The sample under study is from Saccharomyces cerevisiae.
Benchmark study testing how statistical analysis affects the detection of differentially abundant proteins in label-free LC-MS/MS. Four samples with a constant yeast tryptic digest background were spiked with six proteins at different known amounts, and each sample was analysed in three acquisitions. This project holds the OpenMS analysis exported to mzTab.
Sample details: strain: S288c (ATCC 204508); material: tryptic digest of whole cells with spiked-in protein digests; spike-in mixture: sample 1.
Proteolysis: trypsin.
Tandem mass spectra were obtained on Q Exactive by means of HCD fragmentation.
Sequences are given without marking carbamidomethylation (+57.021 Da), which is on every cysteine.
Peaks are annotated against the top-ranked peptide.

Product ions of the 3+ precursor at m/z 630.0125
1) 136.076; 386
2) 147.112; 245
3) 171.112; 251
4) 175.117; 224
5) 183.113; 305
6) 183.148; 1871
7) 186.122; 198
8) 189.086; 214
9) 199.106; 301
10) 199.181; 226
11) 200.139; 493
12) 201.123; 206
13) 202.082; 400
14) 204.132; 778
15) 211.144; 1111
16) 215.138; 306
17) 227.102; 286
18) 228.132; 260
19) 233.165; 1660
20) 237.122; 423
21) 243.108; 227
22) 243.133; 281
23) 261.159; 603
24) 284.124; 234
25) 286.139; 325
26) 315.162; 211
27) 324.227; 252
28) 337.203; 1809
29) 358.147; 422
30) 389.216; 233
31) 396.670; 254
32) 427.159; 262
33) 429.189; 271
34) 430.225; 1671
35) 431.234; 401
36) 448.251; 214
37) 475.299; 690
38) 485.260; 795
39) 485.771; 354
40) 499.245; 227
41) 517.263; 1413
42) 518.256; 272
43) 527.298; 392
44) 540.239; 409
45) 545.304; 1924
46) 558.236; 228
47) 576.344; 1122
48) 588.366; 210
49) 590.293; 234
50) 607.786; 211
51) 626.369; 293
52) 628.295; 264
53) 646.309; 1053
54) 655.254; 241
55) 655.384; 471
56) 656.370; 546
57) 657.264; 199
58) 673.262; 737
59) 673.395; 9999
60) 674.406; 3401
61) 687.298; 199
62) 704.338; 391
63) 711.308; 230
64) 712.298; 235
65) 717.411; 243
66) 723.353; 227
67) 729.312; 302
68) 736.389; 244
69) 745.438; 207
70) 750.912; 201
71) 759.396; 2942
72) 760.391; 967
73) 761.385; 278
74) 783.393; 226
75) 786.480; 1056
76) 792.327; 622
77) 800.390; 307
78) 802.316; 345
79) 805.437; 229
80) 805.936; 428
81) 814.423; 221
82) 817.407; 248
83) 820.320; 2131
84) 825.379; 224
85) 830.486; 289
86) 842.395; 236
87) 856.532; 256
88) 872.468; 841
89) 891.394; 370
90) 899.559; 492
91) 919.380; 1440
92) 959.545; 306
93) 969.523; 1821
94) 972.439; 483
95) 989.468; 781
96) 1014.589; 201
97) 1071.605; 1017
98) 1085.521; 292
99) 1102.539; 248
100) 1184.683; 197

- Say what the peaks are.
  * 147.112 = y1 +K
* 475.299 = y4 +ATR
* 576.344 = y5 +T
* 673.395 = y6 +P
* 337.203 = y6^2+
* 786.480 = y7 +I
* 899.559 = y8 +I
* 1014.589 = y9 +D
* 1071.605 = y10 +G
* 1184.683 = y11 +L
* 261.159 = b2 +FL
* 389.216 = b3 +Q
* 590.293 = b5 +NS
* 704.338 = b6 +N
* 817.407 = b7 +L
* 989.468 = b9 +GD
* 1102.539 = b10 +I
* 655.384 = y6-18
* 656.370 = y6-17
* 527.298 = y10-18^2+
* 805.437 = y15-18^2+
* 805.936 = y15-17^2+
* 687.298 = b6-17
* 800.390 = b7-17
* 972.439 = b9-17
* 1085.521 = b10-17
* 233.165 = a2
* 286.139 = int(LGD)
* 315.162 = int(SNL)
* 324.227 = int(IIP)

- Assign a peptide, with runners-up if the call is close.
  {"FLQNSNLGDIIPTATRK": "99%"}

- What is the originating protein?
  Transposon Ty1-DR2 Gag polyprotein (TY1A-DR2, Q03964), residues 191 to 207; it is shared, with other genes numbering 6.